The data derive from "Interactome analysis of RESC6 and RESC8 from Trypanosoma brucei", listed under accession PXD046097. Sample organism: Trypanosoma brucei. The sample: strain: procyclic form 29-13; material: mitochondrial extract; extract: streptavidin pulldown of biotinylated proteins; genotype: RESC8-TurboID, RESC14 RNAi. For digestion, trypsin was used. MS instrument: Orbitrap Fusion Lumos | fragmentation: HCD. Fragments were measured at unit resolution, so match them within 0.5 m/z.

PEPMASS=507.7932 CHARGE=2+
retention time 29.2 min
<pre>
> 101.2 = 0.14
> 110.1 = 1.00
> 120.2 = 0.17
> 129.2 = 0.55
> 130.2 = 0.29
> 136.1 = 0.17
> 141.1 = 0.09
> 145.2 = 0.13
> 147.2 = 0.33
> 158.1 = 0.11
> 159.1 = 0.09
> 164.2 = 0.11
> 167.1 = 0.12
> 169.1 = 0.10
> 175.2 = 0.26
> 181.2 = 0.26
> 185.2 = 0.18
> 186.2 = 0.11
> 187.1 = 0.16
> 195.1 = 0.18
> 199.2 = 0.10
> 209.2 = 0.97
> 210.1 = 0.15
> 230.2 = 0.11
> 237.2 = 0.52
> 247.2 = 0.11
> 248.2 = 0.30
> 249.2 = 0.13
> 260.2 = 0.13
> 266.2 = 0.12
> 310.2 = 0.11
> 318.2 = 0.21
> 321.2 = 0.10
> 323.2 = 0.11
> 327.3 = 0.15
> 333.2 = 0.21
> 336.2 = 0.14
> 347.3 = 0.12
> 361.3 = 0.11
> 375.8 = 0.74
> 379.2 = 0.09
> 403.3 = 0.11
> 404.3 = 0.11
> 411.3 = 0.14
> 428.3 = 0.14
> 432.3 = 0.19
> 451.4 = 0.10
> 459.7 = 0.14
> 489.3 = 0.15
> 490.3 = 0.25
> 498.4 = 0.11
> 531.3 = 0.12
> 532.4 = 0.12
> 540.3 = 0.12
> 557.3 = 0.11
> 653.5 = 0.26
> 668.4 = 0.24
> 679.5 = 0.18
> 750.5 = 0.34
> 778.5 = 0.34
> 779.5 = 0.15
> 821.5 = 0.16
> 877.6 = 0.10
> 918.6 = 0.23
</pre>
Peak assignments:
  209.2 a2
  129.2 y1-H2O
  237.2 b2
  778.5 y7
  147.2 y1
  248.2 y2
  668.4 b6
  318.2 b3-H2O
  679.5 y6
  120.2 immonium F
  779.5 y7 13C
  336.2 b3
  347.3 y3
  532.4 y5
  540.3 b5
  230.2 y2-H2O
  877.6 y8
Best match: HVVFGQVTK (confident)
PTMs: none
Calculated monoisotopic mass: 1013.5658 Da
Order not fixed by the main ion series: none